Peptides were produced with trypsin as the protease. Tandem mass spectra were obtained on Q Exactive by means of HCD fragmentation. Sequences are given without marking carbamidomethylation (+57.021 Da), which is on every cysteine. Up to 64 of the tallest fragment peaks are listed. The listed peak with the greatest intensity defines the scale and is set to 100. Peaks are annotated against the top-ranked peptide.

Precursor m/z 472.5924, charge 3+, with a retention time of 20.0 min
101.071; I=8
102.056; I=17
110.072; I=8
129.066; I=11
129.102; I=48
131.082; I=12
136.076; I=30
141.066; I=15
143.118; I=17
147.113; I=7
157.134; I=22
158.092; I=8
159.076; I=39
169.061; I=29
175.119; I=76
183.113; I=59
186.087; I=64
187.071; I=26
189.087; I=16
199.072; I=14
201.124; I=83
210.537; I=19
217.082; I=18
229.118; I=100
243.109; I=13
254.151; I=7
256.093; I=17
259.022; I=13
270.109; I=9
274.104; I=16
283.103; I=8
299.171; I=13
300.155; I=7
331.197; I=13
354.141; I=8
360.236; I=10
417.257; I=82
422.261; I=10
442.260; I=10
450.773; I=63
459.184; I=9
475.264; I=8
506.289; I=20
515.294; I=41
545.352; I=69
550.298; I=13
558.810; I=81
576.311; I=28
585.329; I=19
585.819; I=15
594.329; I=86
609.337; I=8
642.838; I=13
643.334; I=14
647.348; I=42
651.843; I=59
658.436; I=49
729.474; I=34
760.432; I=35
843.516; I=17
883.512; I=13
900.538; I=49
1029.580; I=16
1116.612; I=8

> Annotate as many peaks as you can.
102.056 (E immonium), 131.082 (int(AS-CO)), 141.066 (int(AS-H2O)), 158.092 (y1-NH3), 159.076 (int(AS)), 175.119 (y1), 186.087 (int(NA)), 187.071 (int(DA)), 189.087 (int(SE-CO)), 199.072 (int(SE-H2O)), 201.124 (a2), 217.082 (int(SE)), 229.118 (b2), 243.109 (int(GNA)), 256.093 (int(DAS-H2O)), 274.104 (int(DAS)), 299.171 (int(NAL)), 300.155 (b3), 360.236 (y3), 417.257 (y4), 422.261 (y8++), 442.260 (y9-NH3++), 450.773 (y9++), 506.289 (y10-H2O++), 515.294 (y10++), 545.352 (y5), 550.298 (y11-NH3++), 558.810 (y11++), 585.329 (y12-H2O++), 585.819 (y12-NH3++), 594.329 (y12++), 642.838 (y13-H2O++), 643.334 (y13-NH3++), 651.843 (y13++), 658.436 (y6), 729.474 (y7), 843.516 (y8), 883.512 (y9-NH3), 900.538 (y9), 1029.580 (y10), 1116.612 (y11)

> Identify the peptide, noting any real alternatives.
- LDASEGNALKGGKR | 99%

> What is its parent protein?
Paramyosin (A0A1I8JI03), residues 1823 to 1836 (not unique: other genes encoding it, 3).

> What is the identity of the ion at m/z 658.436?
The peak at m/z 658.436 comes from y6, that is, the last 6 residues (LKGGKR), charge 1+.

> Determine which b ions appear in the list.
b2 and b3.